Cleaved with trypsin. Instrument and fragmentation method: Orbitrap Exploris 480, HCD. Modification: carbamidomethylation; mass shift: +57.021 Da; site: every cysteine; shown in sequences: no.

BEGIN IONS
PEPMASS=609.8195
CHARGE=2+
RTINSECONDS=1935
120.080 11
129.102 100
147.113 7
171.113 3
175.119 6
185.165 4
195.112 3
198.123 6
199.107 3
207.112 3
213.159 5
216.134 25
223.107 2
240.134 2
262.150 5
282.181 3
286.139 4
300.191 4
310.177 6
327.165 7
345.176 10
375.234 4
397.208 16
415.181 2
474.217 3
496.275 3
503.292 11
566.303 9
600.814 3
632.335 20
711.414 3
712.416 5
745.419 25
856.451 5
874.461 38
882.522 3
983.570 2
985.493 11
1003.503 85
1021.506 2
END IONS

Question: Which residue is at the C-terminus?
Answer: R, arginine.

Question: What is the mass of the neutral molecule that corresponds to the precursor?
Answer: The value is 1217.624 Da, the product of (m/z − 1.00728) and 2.

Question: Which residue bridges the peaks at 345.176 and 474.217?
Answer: The match is glutamate (E): gap 129.041, residue mass 129.043.

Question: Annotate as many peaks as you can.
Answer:
| m/z | ion |
|---|---|
| 175.12 | y1 |
| 262.15 | y2 |
| 375.23 | y3 |
| 503.29 | y4 |
| 632.34 | y5 |
| 745.42 | y6 |
| 874.46 | y7 |
| 1003.50 | y8 |
| 566.30 | y9 2+ |
| 216.13 | b2 |
| 345.18 | b3 |
| 474.22 | b4 |
| 856.45 | y7-H2O |
| 985.49 | y8-H2O |
| 198.12 | b2-H2O |
| 199.11 | b2-NH3 |
| 327.17 | b3-H2O |
| 600.81 | parent-H2O 2+ |

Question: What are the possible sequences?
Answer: SKEELEQLSR
Confidence: 99%

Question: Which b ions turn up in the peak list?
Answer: b2, b3 and b4.

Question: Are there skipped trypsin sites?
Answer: The enzyme failed to cut after K2, giving a count of 1.